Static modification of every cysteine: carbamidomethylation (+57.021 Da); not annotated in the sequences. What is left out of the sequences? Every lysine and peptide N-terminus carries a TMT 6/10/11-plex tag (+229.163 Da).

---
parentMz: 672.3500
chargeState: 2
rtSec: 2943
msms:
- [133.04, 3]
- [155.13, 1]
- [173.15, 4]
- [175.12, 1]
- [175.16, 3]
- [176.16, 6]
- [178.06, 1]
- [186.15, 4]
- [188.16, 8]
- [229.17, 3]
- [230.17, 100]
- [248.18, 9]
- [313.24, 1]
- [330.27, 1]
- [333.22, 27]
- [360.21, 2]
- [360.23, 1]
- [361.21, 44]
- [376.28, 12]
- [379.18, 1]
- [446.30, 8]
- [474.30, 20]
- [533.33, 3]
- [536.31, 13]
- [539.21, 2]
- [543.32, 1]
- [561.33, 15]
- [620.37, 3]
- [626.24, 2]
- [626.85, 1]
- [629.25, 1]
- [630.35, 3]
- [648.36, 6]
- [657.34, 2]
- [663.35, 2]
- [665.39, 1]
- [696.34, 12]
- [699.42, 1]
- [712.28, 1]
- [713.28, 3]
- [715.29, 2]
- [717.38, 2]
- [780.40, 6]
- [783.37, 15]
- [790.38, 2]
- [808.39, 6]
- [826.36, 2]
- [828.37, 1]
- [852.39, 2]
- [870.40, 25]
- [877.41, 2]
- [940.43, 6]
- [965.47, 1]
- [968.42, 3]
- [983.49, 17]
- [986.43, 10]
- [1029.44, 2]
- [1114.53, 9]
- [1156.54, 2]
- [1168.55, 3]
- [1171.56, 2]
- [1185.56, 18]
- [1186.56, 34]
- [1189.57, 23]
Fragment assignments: y1 +K 376.28 | y2 +C 536.31 | y3 +C 696.34 | y4 +S 783.37 | y5 +S 870.40 | y6 +L 983.49 | b1 +M 361.21 | b2 +L 474.30 | b3 +S 561.33 | b4 +S 648.36 | b5 +C 808.39 | b6 +C 968.42 | y5-H2O 852.39 | y6-H2O 965.47 | b3-H2O 543.32 | b4-H2O 630.35 | b5-H2O 790.38 | a1 333.22 | a2 446.30 | a3 533.33 | a4 620.37 | a5 780.40 | a6 940.43 | prec-H2O++ 663.35 | immonium C(cam) 133.04 | intact tag 230.17
Top candidate: MLSSCCK 0.99
PTMs: only the fixed ones | Matched intensity: 67% | Cleavages seen: 6 of 6 | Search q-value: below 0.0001 | Measured neutral mass: 1342.685 Da | Residues the ladder does not order: none

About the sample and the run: The sample is from Mus musculus. Cleavage enzyme: trypsin. Acquired on Orbitrap Fusion Lumos.